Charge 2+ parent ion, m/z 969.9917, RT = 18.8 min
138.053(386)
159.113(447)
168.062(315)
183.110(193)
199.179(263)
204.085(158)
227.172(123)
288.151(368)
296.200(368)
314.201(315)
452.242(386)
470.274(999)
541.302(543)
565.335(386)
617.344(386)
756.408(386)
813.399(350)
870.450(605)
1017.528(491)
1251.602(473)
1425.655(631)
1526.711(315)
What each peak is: 470.274 y_4, 541.302 y_5, 756.408 y_7, 870.450 y_8, 1017.528 y_9, 1251.602 y_11, 1425.655 y_12, 1526.711 y_13, 813.399 y_14++, 227.172 b_2, 296.200 b_3-H2O, 199.179 a_2
Best hit: IISVTC[Propionamide]SFFNSQAPTPR
Match probability: 75%
Other possibilities: none of these (25%)
Neutral mass: 1937.969 Da

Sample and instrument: Proteins were digested with trypsin.